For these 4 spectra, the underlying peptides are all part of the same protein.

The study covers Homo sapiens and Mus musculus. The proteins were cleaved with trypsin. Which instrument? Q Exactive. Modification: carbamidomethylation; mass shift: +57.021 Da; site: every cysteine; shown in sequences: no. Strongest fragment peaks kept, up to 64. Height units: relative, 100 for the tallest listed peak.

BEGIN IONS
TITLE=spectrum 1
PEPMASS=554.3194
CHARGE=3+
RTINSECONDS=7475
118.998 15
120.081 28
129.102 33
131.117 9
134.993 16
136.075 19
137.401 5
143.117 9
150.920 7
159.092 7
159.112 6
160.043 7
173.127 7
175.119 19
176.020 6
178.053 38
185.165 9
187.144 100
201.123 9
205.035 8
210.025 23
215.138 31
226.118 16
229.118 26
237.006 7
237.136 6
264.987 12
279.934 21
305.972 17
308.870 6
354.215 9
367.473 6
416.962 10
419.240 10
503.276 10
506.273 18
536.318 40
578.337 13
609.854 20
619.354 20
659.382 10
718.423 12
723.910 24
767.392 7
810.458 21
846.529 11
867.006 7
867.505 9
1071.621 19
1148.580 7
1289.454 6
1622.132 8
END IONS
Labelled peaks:
187.144,a2
536.318,y9^2+
215.138,b2
120.081,immonium F
229.118,int VE
723.910,y12^2+
619.354,y5
609.854,y10^2+
1071.621,y9
175.119,y1
506.273,y4
226.118,int PQ
578.337,b10^2+
718.423,y6
846.529,y7
419.240,y3
201.123,int LS
354.215,int PQK
173.127,int LS-CO
Possible sequences:
#1 TLVEFPQKVLSPFR	secure

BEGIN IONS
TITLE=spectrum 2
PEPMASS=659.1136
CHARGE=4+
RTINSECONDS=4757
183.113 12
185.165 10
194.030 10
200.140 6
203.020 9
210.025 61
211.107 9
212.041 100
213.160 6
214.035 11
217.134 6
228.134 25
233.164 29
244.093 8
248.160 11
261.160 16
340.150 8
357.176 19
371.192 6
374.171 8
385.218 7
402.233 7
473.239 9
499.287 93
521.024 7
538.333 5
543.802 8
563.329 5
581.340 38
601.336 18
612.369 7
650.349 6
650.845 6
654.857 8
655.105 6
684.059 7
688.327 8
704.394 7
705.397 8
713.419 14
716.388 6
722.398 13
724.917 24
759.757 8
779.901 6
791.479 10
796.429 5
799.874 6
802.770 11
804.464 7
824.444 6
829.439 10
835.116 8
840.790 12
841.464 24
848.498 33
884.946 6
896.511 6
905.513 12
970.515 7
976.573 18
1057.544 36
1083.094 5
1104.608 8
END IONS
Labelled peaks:
581.340,y5
848.498,y8
228.134,b2
724.917,y13^2+
357.176,b3
601.336,int PFEVK
840.790,y22^3+
802.770,y21^3+
248.160,y2
791.479,y7
211.107,b2-NH3
473.239,int PFEV
340.150,b3-NH3
654.857,prec-NH3^4+
759.757,y20^3+
374.171,int PFE
402.233,y11^3+
385.218,y3
970.515,b17^2+
655.105,prec-NH3^4+ isotope
200.140,a2
896.511,y16^2+
884.946,b15-NH3^2+
779.901,b13^2+
538.333,y10^2+
563.329,y5-H2O
Possible sequences:
#1 LNEIDKESQKPFEVKGPLPVHTK	secure

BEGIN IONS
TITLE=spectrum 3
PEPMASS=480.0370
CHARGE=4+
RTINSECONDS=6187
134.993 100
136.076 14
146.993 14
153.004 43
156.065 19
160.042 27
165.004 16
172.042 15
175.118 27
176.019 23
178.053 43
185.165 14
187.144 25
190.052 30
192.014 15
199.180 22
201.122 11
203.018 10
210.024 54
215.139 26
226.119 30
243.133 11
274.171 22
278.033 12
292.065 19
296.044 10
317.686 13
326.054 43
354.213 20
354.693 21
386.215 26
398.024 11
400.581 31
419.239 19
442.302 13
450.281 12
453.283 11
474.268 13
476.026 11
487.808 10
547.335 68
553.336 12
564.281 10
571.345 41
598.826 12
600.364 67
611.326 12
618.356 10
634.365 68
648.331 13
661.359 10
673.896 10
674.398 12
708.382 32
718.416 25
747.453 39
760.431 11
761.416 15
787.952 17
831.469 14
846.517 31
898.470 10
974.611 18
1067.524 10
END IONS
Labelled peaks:
547.335,y4
634.365,y5
600.364,y10^2+
571.345,b5
747.453,y6
400.581,y10^3+
846.517,y7
718.416,b6
274.171,y4^2+
354.213,int PQK
974.611,y8
787.952,y13^2+
442.302,b4
317.686,y5^2+
450.281,y3
674.398,y11^2+ isotope
553.336,b5-H2O
453.283,int PQKV
673.896,y11^2+
487.808,y8^2+
Possible sequences:
#1 KTLVEFPQKVLSPFRK	secure

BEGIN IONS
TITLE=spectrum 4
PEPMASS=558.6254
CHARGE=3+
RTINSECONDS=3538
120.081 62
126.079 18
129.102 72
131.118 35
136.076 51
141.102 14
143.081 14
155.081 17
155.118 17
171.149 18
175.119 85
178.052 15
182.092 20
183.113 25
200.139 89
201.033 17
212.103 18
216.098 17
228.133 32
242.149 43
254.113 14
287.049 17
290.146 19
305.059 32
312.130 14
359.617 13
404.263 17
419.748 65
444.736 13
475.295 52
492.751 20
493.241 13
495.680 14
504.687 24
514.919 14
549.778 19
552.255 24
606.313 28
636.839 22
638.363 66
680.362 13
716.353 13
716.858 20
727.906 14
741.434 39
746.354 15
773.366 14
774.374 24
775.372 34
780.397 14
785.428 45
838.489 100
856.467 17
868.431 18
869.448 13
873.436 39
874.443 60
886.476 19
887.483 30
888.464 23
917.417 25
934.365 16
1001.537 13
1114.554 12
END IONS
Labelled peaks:
838.489,y8
200.139,a2
175.119,y1
419.748,y8^2+
136.076,immonium Y
741.434,y7
228.133,b2
636.839,y12^2+
680.362,y13^2+
Possible sequences:
#1 NLSSPSSYPPAVNKGR	secure

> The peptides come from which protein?
Isoform 2 of NADH dehydrogenase [ubiquinone] flavoprotein 3, mitochondrial (NDUFV3, P56181-2, Homo sapiens).

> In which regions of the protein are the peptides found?
NLSSPSSYPPAVNKGR (79-94), KTLVEFPQKVLSPFRK (119-134), TLVEFPQKVLSPFR (120-133), LNEIDKESQKPFEVKGPLPVHTK (274-296).

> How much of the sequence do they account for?
Coverage 12% (55/473 residues).